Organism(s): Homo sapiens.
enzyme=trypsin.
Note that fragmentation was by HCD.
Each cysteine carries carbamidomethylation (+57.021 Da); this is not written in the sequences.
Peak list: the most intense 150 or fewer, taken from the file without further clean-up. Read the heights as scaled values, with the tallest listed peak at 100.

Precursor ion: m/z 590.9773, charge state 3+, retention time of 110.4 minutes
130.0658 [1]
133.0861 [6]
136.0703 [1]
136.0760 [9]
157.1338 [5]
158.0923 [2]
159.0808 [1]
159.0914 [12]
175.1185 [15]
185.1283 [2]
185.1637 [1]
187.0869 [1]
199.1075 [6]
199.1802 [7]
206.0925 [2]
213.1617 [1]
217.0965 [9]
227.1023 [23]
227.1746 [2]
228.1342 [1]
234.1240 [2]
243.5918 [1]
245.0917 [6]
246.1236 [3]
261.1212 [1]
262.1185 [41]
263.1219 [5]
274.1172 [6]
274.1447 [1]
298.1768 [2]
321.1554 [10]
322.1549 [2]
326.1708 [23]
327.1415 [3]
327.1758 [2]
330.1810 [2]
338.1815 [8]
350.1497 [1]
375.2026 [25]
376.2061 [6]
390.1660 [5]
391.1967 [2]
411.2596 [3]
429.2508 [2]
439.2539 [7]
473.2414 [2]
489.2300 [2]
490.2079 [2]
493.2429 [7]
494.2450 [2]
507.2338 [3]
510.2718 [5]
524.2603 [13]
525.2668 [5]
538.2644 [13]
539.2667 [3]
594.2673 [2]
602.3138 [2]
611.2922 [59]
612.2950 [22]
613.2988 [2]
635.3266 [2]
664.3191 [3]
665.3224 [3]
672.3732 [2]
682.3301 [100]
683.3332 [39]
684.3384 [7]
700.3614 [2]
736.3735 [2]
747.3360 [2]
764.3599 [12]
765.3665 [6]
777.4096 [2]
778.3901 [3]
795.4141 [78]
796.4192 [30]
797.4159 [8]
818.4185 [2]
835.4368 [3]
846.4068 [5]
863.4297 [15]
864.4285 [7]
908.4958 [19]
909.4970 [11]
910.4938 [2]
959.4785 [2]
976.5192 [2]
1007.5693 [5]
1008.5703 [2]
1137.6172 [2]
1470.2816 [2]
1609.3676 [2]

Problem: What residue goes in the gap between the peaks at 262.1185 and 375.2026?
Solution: gap=113.0841; residue=leucine or isoleucine (L/I); residue mass=113.0841

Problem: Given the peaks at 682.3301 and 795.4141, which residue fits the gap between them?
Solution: The match is leucine or isoleucine (L/I): gap 113.0840, residue mass 113.0841.

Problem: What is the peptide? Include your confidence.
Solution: FNLYPEVILASWYR (0.99)

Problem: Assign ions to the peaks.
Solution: immonium Y (136.0760); int(LA-CO) (157.1338); y1-NH3 (158.0923); immonium W (159.0914); y1 (175.1185); int(LA) (185.1283); int(VI-CO) (185.1637); int(PE-CO) (199.1075); int(IL-CO) (199.1802); int(VI) (213.1617); int(PE) (227.1023); int(IL) (227.1746); int(NL) (228.1342); a2 (234.1240); b2-NH3 (245.0917); int(SW-CO) (246.1236); int(YP) (261.1212); b2 (262.1185); b2 M+1 (263.1219); int(SW) (274.1172); y2-NH3 (321.1554); int(WY-CO) (322.1549); int(PEV) (326.1708); int(PEV) M+1 (327.1758); y2 (338.1815); int(WY) (350.1497); b3 (375.2026); b3 M+1 (376.2061); int(YPE) (390.1660); int(NLY) (391.1967); int(PEVI) (439.2539); int(YPEV) (489.2300); y3-NH3 (507.2338); a4 (510.2718); y3 (524.2603); y3 M+1 (525.2668); b4 (538.2644); b4 M+1 (539.2667); y4-NH3 (594.2673); y4 (611.2922); y4 M+1 (612.2950); y4 M+2 (613.2988); y5-H2O (664.3191); y5 (682.3301); y5 M+1 (683.3332); y5 M+2 (684.3384); b6-NH3 (747.3360); b6 (764.3599); b6 M+1 (765.3665); y6-H2O (777.4096); y6-NH3 (778.3901); y6 (795.4141); y6 M+1 (796.4192); y6 M+2 (797.4159); a7 (835.4368); b7-NH3 (846.4068); b7 (863.4297); b7 M+1 (864.4285); y7 (908.4958); y7 M+1 (909.4970); y7 M+2 (910.4938); b8-NH3 (959.4785); b8 (976.5192); y8 (1007.5693); y8 M+1 (1008.5703)

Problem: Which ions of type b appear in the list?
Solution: b2, b3, b4, b6, b7 and b8.

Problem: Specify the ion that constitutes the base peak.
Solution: The ion observed at m/z 682.3301 is y5. It represents the last 5 residues (ASWYR), charge 1+.

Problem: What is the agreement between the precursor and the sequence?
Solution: Theory gives m/z 590.9786; the error is then -2.3 ppm.